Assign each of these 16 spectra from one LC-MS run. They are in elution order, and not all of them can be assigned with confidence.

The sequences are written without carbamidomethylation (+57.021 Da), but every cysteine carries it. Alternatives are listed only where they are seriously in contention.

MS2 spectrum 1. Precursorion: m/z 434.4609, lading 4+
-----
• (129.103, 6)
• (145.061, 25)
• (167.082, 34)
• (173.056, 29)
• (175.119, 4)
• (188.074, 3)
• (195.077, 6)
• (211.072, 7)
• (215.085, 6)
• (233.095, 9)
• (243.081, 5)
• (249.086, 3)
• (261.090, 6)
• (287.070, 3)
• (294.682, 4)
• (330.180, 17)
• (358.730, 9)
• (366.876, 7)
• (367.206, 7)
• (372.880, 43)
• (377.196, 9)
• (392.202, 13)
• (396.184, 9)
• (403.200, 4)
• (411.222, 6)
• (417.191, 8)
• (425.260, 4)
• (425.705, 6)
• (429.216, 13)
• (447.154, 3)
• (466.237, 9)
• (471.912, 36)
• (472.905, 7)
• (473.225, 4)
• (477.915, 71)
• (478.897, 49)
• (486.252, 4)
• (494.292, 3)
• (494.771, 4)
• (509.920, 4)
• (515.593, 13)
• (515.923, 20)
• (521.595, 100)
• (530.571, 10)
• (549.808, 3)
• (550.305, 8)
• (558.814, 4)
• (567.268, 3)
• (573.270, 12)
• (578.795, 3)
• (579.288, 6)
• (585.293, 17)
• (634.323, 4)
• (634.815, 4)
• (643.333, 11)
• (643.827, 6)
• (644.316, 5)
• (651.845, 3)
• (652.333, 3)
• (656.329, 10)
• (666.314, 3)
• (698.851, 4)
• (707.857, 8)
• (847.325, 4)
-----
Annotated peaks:
y5++ 358.73
y7++ 494.29
y8++ 558.81
y8+++ 372.88
y9+++ 411.22
y10++ 651.85
y11+++ 477.92
y12+++ 521.60
b1 173.06
y1-H2O 129.10
y8-H2O++ 549.81
y8-NH3++ 550.31
y10-NH3++ 643.33
y11-NH3++ 707.86
a1 145.06
internal ME-CO 233.10
internal ME-H2O 243.08
internal ME 261.09
internal MEAD 447.15
Suggested sequence: [Carbamyl]-EMEADERDRKREK (0.98)
Precursor mass error: +1.7 ppm | Species: Homo sapiens | Precursor neutral mass: 1733.814 Da

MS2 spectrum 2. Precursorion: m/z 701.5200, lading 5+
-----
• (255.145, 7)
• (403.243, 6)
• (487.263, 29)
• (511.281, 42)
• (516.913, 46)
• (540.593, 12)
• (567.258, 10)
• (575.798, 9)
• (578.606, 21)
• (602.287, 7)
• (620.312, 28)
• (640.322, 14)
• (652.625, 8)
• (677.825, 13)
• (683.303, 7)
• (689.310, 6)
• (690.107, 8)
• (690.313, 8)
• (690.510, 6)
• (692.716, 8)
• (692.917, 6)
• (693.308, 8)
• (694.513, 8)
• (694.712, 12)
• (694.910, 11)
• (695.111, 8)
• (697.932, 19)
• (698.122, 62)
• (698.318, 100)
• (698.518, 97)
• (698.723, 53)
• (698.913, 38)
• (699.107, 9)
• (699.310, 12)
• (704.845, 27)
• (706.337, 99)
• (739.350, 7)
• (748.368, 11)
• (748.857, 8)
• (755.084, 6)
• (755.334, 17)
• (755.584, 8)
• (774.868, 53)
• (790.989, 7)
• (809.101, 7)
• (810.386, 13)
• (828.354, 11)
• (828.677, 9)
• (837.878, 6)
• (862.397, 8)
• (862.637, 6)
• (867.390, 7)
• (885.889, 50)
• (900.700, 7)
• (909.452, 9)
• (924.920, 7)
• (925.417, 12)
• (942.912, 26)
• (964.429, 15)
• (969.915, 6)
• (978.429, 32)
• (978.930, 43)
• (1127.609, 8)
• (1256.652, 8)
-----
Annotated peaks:
y4 487.26
y5 602.29
y11++ 620.31
y12++ 677.83
y13++ 706.34
y14++ 774.87
y14+++ 516.91
y15++ 810.39
y15+++ 540.59
y16+++ 578.61
y17++ 924.92
y19+++ 699.31
y22+++ 828.35
b6++ 403.24
b8++ 511.28
b9++ 575.80
b10++ 640.32
b11++ 704.85
b12++ 748.37
b14++ 885.89
b15++ 942.91
b16++ 978.43
b16+++ 652.63
y2-NH3 255.15
y8-NH3 909.45
b12-H2O++ 739.35
b16-NH3++ 969.92
precursor-NH3^5 698.12
precursor-NH3^5 isotope 698.32
precursor-NH3^5 2nd isotope 698.52
precursor-NH3^5 3rd isotope 698.72
y17++ isotope 925.42
b16++ isotope 978.93
Suggested sequence: RLHRIETDEEESCDNAHGDANQPARDSQPR (0.99)
Precursor mass error: +0.2 ppm | Species: Homo sapiens | Precursor neutral mass: 3502.564 Da

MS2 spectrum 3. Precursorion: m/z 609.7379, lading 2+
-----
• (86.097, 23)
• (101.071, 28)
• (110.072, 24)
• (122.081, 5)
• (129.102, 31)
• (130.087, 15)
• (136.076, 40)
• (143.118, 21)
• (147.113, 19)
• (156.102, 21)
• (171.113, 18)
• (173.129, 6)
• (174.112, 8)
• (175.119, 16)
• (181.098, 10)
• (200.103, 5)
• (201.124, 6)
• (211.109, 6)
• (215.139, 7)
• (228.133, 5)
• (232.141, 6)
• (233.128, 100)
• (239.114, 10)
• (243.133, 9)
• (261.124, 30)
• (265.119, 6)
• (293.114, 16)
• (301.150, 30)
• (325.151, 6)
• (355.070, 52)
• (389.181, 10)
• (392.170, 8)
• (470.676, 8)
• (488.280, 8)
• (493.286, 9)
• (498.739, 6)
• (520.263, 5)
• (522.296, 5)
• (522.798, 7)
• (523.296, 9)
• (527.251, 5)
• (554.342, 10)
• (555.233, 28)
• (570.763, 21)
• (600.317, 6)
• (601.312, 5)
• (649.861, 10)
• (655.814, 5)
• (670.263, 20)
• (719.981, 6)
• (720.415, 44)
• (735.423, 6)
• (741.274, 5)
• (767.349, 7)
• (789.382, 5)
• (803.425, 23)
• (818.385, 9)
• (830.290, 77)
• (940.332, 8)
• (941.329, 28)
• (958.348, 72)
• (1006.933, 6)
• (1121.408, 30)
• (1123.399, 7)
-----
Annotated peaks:
y1 175.12
y2 232.14
y3 392.17
y4 555.23
y5 670.26
y6 830.29
y7 958.35
y8 1121.41
b2 261.12
b3 389.18
y7-H2O 940.33
y7-NH3 941.33
y7-H2O++ 470.68
a2 233.13
Imm-Q 101.07
Imm-Y 136.08
Suggested sequence: PYQCDYCGR (0.99)
Precursor mass error: +1.5 ppm | Species: Homo sapiens | Precursor neutral mass: 1217.461 Da

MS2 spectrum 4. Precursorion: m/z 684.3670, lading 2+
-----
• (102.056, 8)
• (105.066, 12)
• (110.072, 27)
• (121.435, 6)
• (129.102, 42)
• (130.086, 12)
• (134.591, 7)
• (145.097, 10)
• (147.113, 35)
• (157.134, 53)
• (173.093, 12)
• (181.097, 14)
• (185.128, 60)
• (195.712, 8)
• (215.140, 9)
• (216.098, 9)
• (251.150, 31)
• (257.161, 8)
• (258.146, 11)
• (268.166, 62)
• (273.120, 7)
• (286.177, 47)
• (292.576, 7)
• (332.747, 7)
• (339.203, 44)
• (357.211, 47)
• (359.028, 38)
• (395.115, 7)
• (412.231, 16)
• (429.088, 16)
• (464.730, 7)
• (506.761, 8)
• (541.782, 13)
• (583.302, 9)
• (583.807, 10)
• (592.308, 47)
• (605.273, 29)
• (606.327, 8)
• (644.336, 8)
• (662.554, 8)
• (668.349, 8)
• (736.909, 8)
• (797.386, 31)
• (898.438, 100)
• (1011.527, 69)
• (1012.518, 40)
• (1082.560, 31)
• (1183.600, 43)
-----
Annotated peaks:
y1 147.11
y3 412.23
y5 668.35
y6 797.39
y7 898.44
y8 1011.53
y9 1082.56
y9++ 541.78
y10 1183.60
y10++ 592.31
b2 185.13
b3 286.18
b4 357.21
y1-H2O 129.10
y1-NH3 130.09
y2-H2O 257.16
y2-NH3 258.15
y10-H2O++ 583.30
b3-H2O 268.17
b4-H2O 339.20
a2 157.13
internal TA-CO 145.10
internal TA 173.09
internal LT 215.14
Imm-E 102.06
Imm-H 110.07
y10-H2O++ isotope 583.81
Suggested sequence: ALTALTEQQHQK (0.99)
Precursor mass error: -0.8 ppm | Species: Homo sapiens | Precursor neutral mass: 1366.719 Da

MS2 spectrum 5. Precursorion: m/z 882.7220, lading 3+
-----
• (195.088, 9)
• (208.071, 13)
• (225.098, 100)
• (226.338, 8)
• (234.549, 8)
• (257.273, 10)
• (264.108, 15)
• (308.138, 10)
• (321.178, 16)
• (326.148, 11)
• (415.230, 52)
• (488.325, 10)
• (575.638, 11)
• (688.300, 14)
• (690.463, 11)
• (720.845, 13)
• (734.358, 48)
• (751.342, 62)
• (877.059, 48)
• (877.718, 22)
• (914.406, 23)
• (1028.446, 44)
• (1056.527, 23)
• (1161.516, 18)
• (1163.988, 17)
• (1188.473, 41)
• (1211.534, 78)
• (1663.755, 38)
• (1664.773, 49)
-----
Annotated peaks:
y3 321.18
y7 751.34
y8 914.41
y9 1028.45
y10 1188.47
y20++ 1211.53
b2 225.10
b3 326.15
b9 1056.53
b3-H2O 308.14
b12-H2O++ 720.85
precursor-NH3+++ 877.06
Suggested sequence: SHTGERPYKCELCNYACAQSSK (0.90)
Precursor mass error: +0.8 ppm | Precursor neutral mass: 2645.144 Da

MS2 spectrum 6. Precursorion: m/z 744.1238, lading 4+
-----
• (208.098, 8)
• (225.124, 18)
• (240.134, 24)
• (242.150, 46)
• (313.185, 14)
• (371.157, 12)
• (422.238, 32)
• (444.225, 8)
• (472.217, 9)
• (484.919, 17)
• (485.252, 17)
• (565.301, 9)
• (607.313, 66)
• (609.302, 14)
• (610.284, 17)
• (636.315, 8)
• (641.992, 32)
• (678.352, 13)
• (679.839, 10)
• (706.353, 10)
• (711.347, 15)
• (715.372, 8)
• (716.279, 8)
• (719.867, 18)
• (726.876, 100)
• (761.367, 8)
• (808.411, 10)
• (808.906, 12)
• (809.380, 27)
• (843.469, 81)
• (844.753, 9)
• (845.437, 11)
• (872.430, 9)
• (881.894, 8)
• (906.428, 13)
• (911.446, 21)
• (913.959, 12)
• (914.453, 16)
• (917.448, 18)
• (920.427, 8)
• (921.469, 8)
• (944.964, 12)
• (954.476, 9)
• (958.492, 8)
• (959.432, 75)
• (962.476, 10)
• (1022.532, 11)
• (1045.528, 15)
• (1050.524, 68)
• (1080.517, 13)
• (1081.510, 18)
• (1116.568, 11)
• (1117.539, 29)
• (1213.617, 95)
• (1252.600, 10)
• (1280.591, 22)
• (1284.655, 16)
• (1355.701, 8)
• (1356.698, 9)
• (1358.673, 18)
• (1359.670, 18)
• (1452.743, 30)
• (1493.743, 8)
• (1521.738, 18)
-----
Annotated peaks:
y8 843.47
y8++ 422.24
y9 958.49
y10 1045.53
y11 1116.57
y12 1213.62
y12++ 607.31
y13 1284.66
y14 1355.70
y14++ 678.35
y15 1452.74
y15++ 726.88
y15+++ 484.92
y16++ 808.41
y18++ 913.96
y19++ 962.48
y19+++ 641.99
y24+++ 844.75
y26+++ 911.45
b2 242.15
b3 313.19
b8 921.47
b9 1050.52
b12 1358.67
b12++ 679.84
b13 1521.74
b13++ 761.37
b2-NH3 225.12
b16-NH3++ 872.43
a9 1022.53
a13 1493.74
internal PAA 240.13
internal PASD 371.16
internal PPNY 472.22
internal PRPEE 609.30
internal PRPEEP 706.35
y15+++ isotope 485.25
y16++ isotope 808.91
y18++ isotope 914.45
y14 isotope 1356.70
b12 isotope 1359.67
Suggested sequence: LQAEPRPEEPPNYPAAPASDPLREGSGK (0.99)
Precursor mass error: +1.1 ppm | Species: Homo sapiens | Precursor neutral mass: 2972.466 Da

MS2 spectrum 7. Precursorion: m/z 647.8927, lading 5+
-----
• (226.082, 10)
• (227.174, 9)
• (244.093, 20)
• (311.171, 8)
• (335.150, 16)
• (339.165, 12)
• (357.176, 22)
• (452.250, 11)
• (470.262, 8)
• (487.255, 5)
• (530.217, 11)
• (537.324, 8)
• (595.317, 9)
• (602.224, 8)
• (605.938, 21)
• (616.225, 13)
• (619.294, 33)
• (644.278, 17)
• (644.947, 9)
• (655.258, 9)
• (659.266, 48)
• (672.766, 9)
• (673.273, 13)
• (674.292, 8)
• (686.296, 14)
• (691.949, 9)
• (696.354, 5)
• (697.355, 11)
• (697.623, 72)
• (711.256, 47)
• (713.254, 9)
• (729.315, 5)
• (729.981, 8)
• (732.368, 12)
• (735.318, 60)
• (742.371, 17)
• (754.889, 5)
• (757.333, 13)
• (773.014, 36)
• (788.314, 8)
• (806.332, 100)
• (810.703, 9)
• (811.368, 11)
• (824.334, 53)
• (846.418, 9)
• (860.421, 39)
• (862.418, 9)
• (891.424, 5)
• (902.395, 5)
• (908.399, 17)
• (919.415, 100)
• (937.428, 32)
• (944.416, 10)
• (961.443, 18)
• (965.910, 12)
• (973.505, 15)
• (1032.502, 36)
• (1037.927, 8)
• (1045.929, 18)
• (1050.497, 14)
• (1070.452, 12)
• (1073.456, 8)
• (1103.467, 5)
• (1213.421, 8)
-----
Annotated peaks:
y4 537.32
y5 697.36
y6 860.42
y7 973.51
y7++ 487.26
y11++ 742.37
y14++ 908.40
y14+++ 605.94
y15++ 965.91
y15+++ 644.28
y16++ 1045.93
y16+++ 697.62
y17+++ 735.32
y18+++ 773.01
y19+++ 810.70
b5 530.22
b6 659.27
b7 806.33
b8 919.42
b9 1032.50
b7-H2O 788.31
b8-NH3 902.40
a8 891.42
internal LL 227.17
Suggested sequence: KGDNDEFLLLCDGCDRGCHIYCHRPK (0.99)
Precursor mass error: +1.7 ppm | Species: Homo sapiens | Precursor neutral mass: 3234.427 Da

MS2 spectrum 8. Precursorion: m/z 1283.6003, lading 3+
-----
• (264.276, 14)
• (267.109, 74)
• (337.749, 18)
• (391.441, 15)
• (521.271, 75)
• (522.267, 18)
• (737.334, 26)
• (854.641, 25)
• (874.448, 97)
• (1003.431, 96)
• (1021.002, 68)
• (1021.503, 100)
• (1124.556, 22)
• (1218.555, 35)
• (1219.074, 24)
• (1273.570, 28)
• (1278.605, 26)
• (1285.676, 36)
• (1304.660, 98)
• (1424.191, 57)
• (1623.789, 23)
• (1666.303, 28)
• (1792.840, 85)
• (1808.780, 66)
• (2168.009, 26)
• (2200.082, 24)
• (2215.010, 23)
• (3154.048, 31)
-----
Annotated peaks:
y4 521.27
y7 874.45
y11 1304.66
y18++ 1021.00
b2 267.11
b8 1003.43
b17 1808.78
y18++ isotope 1021.50
Suggested sequence: HEPYGQQYPGQGPPSGQPPYGGHQPGLYPQQPNYK (0.60)
Precursor neutral mass: 3847.779 Da

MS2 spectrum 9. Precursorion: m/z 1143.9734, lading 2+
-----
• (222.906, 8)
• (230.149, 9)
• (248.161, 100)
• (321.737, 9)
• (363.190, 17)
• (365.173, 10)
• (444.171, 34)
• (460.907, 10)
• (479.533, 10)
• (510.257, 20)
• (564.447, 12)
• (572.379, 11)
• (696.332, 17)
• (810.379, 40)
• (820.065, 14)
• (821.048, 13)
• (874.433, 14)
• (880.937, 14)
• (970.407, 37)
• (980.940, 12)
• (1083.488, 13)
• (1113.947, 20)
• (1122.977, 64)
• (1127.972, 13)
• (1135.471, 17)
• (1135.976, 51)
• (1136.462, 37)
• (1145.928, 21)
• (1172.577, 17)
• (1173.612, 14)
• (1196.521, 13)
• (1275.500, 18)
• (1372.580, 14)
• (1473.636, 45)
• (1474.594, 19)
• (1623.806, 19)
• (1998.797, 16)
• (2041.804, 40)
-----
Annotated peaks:
y2 248.16
y3 363.19
y4 510.26
y5 696.33
y7 810.38
y8 970.41
y9 1083.49
y2-H2O 230.15
b4-H2O 444.17
precursor-NH3++ 1135.47
Suggested sequence: [Carbamyl]-SETTSEHTCQLCGGWFDTK (0.90)
Precursor mass error: +0.2 ppm | Species: Homo sapiens | Precursor neutral mass: 2285.932 Da

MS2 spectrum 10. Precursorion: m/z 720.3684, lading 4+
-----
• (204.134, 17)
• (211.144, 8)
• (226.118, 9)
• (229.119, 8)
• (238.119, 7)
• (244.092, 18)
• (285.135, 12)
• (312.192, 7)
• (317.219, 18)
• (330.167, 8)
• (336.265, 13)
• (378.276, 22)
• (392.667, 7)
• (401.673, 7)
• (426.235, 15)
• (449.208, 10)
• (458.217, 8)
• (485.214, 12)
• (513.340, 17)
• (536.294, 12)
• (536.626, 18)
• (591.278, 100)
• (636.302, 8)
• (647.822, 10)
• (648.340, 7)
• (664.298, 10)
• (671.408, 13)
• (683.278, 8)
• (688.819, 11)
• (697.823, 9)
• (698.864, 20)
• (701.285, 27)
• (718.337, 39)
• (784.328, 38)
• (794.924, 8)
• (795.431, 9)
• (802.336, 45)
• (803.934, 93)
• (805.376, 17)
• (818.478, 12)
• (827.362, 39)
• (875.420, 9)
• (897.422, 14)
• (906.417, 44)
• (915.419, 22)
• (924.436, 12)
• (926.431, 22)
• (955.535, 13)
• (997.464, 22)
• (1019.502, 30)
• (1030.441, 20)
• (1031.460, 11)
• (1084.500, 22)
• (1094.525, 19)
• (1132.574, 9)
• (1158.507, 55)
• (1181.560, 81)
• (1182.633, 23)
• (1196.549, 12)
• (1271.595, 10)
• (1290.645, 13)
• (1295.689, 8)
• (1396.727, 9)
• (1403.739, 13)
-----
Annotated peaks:
y2 204.13
y3 317.22
y5 513.34
y7 671.41
y8 818.48
y9 955.54
y12 1295.69
y12++ 648.34
y13 1396.73
y13++ 698.86
y15++ 803.93
y15+++ 536.29
b2 285.14
b4 485.21
b6 701.29
b7 802.34
b7++ 401.67
b8 915.42
b8++ 458.22
b9 1030.44
b10 1158.51
b11 1271.60
b11++ 636.30
y15-H2O++ 794.92
y15-NH3++ 795.43
b6-H2O 683.28
b7-H2O 784.33
b7-H2O++ 392.67
b8-H2O++ 449.21
internal LP 211.14
internal LD 229.12
internal DQ 244.09
internal PLT 312.19
internal TLD 330.17
internal PLTN 426.24
y15+++ isotope 536.63
Suggested sequence: HFAESETLDQLPLTNPEHFGTPVIGK picked at isotope +1 (0.90)
Species: Homo sapiens | Precursor neutral mass: 2877.444 Da (M+1 peak)

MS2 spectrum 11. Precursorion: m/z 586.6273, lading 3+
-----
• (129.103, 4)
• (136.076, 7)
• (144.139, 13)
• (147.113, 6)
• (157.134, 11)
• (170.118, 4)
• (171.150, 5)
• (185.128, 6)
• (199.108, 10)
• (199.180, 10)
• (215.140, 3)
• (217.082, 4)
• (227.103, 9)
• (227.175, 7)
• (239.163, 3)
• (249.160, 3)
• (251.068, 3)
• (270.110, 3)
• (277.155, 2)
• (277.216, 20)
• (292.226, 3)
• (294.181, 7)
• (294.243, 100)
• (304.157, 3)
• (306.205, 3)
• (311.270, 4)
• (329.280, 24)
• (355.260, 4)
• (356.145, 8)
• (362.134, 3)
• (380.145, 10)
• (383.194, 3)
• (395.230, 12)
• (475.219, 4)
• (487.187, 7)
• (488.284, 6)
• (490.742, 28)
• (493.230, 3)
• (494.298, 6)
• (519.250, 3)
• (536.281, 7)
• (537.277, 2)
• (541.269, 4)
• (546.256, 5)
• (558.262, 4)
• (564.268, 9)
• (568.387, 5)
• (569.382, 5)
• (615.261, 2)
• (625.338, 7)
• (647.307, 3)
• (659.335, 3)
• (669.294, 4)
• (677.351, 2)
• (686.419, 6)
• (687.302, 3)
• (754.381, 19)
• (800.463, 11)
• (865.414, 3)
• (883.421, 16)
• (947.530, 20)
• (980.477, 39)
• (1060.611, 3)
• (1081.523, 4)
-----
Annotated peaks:
y1 147.11
y2 294.18
y3 395.23
y4 494.30
y5 625.34
y6 754.38
y7 883.42
y8 980.48
y8++ 490.74
y9 1081.52
y9++ 541.27
b2 185.13
b5 564.27
b6 677.35
y1-H2O 129.10
y2-NH3 277.16
y7-H2O 865.41
b4-H2O 383.19
b5-H2O 546.26
b6-H2O 659.34
a2 157.13
internal PEE 356.15
internal SEY-H2O 362.13
internal SEY 380.15
internal PEEM 487.19
internal SEYL 493.23
internal PEEMVT 687.30
Imm-Y 136.08
Suggested sequence: LASEYLTPEEMVTFK (0.99)
Precursor mass error: +0.4 ppm | Species: Homo sapiens | Precursor neutral mass: 1756.860 Da
Further peaks fit a co-eluting peptide: ILFNVVLEAR, charge 2, m/z 587.35; its peaks: b2 227.18, b4 488.28, y6 686.42, y7 800.46, y8 947.53, y9 1060.61

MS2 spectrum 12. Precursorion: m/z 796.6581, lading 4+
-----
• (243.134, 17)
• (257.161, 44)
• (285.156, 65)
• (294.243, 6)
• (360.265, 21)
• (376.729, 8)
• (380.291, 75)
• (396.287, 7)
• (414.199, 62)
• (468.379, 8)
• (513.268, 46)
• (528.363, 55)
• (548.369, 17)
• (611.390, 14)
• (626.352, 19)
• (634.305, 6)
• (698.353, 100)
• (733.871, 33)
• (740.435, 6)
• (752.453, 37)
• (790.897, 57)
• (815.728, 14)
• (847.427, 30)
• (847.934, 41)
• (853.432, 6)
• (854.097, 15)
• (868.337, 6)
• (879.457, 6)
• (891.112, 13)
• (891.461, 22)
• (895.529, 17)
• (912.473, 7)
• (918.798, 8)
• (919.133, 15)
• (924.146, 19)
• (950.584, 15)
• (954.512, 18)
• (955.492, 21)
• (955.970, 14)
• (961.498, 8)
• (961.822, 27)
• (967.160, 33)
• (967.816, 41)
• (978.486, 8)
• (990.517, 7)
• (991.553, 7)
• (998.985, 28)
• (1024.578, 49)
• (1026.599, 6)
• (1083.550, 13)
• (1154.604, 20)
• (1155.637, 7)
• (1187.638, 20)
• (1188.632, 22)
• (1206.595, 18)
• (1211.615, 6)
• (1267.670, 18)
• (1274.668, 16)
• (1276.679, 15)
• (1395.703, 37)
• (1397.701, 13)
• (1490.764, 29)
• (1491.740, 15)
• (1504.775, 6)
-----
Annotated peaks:
y4 528.36
y6 752.45
y6++ 376.73
y8 954.51
y9 1083.55
y10 1211.62
y12 1395.70
y12++ 698.35
y13++ 733.87
y14++ 790.90
y15++ 847.43
y18++ 998.99
y21+++ 815.73
y22+++ 853.43
y23+++ 891.11
y24+++ 924.15
y25+++ 967.16
b3 285.16
b4 414.20
b5 513.27
b6 626.35
b8 895.53
b9 1024.58
b10 1187.64
b11 1274.67
b13 1490.76
b18-NH3++ 978.49
a3 257.16
internal IE 243.13
y15++ isotope 847.93
b10 isotope 1188.63
Suggested sequence: [Carbamyl]-GAIEVLIREYSSELNAPSQESDSHPRKK (0.99)
Precursor mass error: +2.4 ppm | Species: Homo sapiens | Precursor neutral mass: 3182.603 Da

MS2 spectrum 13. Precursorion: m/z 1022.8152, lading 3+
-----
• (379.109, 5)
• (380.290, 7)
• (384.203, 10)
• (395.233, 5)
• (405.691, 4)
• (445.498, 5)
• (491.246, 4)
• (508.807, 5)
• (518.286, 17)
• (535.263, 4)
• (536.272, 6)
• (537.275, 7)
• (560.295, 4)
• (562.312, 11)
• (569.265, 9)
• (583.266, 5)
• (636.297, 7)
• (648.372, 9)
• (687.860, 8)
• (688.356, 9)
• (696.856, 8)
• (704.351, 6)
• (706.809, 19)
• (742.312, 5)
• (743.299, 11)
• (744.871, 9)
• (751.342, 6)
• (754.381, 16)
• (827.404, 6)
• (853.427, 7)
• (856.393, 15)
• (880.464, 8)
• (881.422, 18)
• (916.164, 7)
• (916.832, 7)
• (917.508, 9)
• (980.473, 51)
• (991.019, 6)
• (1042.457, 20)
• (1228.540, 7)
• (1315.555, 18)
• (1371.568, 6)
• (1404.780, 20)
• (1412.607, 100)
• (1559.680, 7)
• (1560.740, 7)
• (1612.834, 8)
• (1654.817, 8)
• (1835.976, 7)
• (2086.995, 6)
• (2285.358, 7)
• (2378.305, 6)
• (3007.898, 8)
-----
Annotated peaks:
y4 583.27
y5 743.30
y6 856.39
y7 1042.46
y9 1228.54
y10 1315.56
y11 1412.61
y11++ 706.81
y12 1559.68
b3 384.20
b7 881.42
b8 980.47
b12++ 696.86
b14++ 827.40
b12-H2O++ 687.86
b13-H2O++ 744.87
b12-H2O++ isotope 688.36
Suggested sequence: VFHLSCHVPTLTNFPSGEWICTFCR picked at isotope +1 (0.85)
Species: Homo sapiens | Precursor neutral mass: 3065.424 Da (M+1 peak)

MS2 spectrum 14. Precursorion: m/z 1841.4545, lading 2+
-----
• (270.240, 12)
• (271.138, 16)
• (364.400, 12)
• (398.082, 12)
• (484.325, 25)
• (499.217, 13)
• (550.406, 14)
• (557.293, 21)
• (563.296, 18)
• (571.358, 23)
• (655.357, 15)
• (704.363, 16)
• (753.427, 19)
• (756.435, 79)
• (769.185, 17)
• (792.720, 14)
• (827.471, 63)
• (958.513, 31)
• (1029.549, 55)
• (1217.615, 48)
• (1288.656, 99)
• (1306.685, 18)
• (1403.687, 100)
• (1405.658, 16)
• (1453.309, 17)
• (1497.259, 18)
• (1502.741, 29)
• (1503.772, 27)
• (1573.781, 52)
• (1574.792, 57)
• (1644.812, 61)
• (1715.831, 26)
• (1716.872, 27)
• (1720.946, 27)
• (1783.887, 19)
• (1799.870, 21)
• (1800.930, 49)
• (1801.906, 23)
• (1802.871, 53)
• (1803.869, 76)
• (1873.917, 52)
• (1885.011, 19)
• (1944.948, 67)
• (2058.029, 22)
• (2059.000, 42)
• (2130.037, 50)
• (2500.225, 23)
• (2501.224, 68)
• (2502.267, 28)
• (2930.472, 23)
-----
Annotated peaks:
y4 484.33
y5 571.36
y7 756.44
y8 827.47
y9 958.51
y10 1029.55
y12 1217.62
y13 1288.66
y14 1403.69
y15 1502.74
y16 1573.78
y17 1644.81
y18 1715.83
y19 1802.87
y20 1873.92
y21 1944.95
y22 2058.03
y27 2500.23
b3 271.14
b8 753.43
y16 isotope 1574.79
y19 isotope 1803.87
y27 isotope 2501.22
Suggested sequence: AQAALQAVNSVQSGNLALAASAAAVDAGMAMAGQSPVLR picked at isotope +1 (0.85)
Species: Homo sapiens | Precursor neutral mass: 3680.894 Da (M+1 peak)

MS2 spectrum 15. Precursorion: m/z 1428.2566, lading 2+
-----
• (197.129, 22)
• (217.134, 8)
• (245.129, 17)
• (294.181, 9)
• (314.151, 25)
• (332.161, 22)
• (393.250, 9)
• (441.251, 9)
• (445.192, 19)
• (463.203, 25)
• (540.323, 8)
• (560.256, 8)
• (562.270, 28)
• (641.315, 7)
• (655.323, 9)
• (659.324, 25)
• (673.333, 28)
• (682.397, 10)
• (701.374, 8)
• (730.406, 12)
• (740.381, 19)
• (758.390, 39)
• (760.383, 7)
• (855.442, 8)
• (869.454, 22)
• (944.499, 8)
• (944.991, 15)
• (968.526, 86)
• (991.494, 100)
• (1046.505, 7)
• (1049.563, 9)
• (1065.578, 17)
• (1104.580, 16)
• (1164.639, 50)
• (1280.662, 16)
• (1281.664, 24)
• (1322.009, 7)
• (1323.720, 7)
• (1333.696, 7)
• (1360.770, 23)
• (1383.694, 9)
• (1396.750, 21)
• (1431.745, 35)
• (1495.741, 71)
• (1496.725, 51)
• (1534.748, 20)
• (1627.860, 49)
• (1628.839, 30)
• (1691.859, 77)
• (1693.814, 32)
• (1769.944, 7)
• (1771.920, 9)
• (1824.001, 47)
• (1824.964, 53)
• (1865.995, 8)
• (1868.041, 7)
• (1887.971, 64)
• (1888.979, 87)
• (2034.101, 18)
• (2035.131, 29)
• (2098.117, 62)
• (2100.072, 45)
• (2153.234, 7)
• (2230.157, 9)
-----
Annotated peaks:
y9 991.49
y10 1104.58
y13 1495.74
y15 1691.86
y17 1887.97
y17++ 944.50
y19 2098.12
y19++ 1049.56
y23++ 1280.66
b2 197.13
b4 393.25
b5 540.32
b7 758.39
b8 855.44
b9 968.53
b10 1065.58
b11 1164.64
b13 1360.77
y13-CH4SO 1431.75
y15-CH4SO 1627.86
b7-H2O 740.38
internal PF-CO 217.13
internal PF 245.13
internal PVP 294.18
internal PFS-H2O 314.15
internal PFS 332.16
internal PVPF 441.25
internal PFSM 463.20
internal PFSMP 560.26
internal PVPFSM 659.32
internal PFSMPI 673.33
internal PVPM[Oxidation]FL 701.37
y17 isotope 1888.98
Suggested sequence: VPVPFSMPIPVPVPM[Oxidation]FLPTTLESTDK (0.90)
Precursor mass error: +3.0 ppm | Species: Homo sapiens | Precursor neutral mass: 2854.499 Da

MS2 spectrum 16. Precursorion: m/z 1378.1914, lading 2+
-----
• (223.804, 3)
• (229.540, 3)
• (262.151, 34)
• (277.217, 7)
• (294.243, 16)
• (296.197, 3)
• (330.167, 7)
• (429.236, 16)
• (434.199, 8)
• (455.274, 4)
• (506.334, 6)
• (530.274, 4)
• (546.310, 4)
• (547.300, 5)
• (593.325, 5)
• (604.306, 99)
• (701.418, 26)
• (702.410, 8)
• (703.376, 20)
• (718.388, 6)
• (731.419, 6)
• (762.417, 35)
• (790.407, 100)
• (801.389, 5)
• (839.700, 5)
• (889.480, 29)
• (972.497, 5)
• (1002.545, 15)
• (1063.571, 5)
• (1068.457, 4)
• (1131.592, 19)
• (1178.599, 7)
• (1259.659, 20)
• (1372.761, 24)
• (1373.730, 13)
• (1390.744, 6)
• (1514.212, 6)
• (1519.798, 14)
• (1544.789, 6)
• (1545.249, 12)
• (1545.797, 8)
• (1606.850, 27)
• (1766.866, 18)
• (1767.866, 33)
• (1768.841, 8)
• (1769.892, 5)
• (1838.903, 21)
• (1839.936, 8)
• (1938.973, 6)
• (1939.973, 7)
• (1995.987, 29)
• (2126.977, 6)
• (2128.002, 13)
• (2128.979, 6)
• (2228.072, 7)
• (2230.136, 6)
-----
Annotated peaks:
y2 262.15
y4 434.20
y6 604.31
y7 703.38
y8 790.41
y9 889.48
y10 1002.55
y11 1131.59
y12 1259.66
y13 1372.76
y14 1519.80
y15 1606.85
y16 1766.87
y18 1938.97
y19 1995.99
y21 2228.07
b4 429.24
b3-H2O 296.20
internal TLD 330.17
y16 isotope 1767.87
y18 isotope 1939.97
Suggested sequence: VTLDVTMGTACSFLQELVSVGLGDSR (0.99)
Precursor mass error: +4.1 ppm | Species: Homo sapiens | Precursor neutral mass: 2754.368 Da

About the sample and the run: Species: Homo sapiens. Sample conditions: strain: U2OS; treatment: hydroxyurea; time: 2 h; extract: His10-SUMO-2 conjugate purification (denaturing). Protein cleavage by trypsin. The technique used to fragment the peptides was HCD.